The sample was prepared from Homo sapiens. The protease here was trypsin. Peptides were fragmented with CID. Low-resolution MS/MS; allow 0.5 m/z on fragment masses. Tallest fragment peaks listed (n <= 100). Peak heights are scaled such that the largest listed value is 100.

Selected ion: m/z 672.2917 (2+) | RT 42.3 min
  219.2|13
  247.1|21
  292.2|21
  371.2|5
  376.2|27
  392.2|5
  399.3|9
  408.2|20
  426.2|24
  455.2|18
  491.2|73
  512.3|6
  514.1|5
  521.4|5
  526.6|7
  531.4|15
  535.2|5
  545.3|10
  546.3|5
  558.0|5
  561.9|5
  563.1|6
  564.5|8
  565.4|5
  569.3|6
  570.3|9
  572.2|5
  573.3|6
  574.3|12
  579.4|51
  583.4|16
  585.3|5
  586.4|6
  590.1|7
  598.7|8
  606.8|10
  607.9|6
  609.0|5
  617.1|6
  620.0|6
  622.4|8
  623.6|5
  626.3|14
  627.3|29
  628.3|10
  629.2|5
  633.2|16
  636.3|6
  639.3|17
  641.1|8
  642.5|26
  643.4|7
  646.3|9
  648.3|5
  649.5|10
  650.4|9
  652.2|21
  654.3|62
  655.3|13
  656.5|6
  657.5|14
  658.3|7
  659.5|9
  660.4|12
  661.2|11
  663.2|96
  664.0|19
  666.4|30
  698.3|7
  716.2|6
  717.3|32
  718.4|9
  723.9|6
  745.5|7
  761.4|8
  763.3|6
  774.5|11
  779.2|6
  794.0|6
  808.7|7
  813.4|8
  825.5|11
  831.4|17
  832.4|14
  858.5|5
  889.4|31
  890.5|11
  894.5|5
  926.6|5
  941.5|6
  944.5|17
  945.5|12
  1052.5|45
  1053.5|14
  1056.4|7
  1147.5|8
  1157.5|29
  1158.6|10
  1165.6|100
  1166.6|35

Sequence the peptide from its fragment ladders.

For precursor m/z 672.2917 and charge 2+: neutral mass 1342.569 Da.

Stepping through the y ions from the C-terminus, beginning from water plus a proton (19.018):
y2 292.2: +273.2 = a gap (could be C(+57.02) + L/I, or S + W, in either order)
y3 455.2: +163.0 = Y
y4 570.3: +115.1 = D
y5 627.3: +57.0 = G
y6 698.3: +71.0 = A
y7 813.4: +115.1 = D
y8 941.5: +128.1 = K/Q
y9 1056.4: +114.9 = D
y10 1157.5: +101.1 = T
Last y -> MH+ (whole peptide): 186.1 = a gap (could be W, or A + D, or E + G, or S + V, in either order)

b series, N-terminal end first, starting from the mass of a proton (1.007):
b ion 531.4: +530.4 = unidentified residues
b ion 646.3: +114.9 = D
b ion 717.3: +71.0 = A
b ion 774.5: +57.2 = G
b ion 889.4: +114.9 = D
b ion 1052.5: +163.1 = Y
b ion 1165.6: +113.1 = L/I
From the final b ion to the whole peptide (MH+ minus water): 160.0 = C(+57.02)

Reading, N- to C-terminus: (186.1 Da)TD(K/Q)DAGDYLC[+57.0215] (unresolved stretches are given as masses). Mass does not tell L from I, so L stands for either.

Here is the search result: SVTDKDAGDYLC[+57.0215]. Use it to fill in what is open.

- SV: calculated 186.100, observed 186.1
Its calculated mass is 1342.571 Da, and the precursor gives 1342.569.

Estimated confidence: confident
Fragment ions:
292.2	y2
455.2	y3
570.3	y4
627.3	y5
698.3	y6
813.4	y7
941.5	y8
1056.4	y9
1157.5	y10
579.4	y10++
531.4	b5
646.3	b6
717.3	b7
774.5	b8
889.4	b9
1052.5	b10
1165.6	b11
583.4	b11++
1147.5	b11-H2O
663.2	precursor-H2O++
718.4	b7 isotope
890.5	b9 isotope
1053.5	b10 isotope
1158.6	y10 isotope
1166.6	b11 isotope